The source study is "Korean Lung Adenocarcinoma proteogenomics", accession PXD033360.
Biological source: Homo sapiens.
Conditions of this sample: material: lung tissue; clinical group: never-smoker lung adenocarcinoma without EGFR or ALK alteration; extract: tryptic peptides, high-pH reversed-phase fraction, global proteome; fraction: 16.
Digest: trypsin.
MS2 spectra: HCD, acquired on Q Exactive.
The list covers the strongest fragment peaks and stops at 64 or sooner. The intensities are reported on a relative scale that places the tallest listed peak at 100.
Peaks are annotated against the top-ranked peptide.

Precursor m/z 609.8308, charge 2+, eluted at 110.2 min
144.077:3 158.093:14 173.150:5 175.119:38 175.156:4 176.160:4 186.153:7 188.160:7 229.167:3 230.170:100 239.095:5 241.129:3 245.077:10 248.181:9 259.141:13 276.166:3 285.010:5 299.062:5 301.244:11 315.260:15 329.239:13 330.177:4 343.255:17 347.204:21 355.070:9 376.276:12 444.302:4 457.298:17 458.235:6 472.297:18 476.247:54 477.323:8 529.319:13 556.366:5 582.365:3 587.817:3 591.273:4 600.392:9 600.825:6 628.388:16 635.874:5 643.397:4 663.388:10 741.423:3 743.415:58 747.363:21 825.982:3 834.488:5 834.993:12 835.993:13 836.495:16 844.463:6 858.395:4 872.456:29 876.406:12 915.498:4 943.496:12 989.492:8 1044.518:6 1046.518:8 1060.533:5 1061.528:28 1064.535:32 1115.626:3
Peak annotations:
ion	m/z
y1-NH3	158.093
y1	175.119
tag ion	230.170
int DE	245.077
y2-NH3	259.141
y2	276.166
a1	315.260
y3-NH3	330.177
b1	343.255
y3	347.204
a2	444.302
y4-H2O	458.235
b2	472.297
y4	476.247
b3	529.319
y5	591.273
a4	600.392
p-H2O++	600.825
b4	628.388
b5	743.415
y7	747.363
a6	844.463
y8-H2O	858.395
b6	872.456
y8	876.406
a7	915.498
b7	943.496
Peptide: [+229.1629]-LEGVDEATR
Certainty: very high
Modified residues: a TMT 6/10/11-plex tag on the N-terminus
Precursor error: +1.3 ppm
Bond coverage: 8 of 8
Protein match: NADPH:adrenodoxin oxidoreductase, mitochondrial (FDXR, P22570)
Location: 333-341
Order not shown by the fragments: none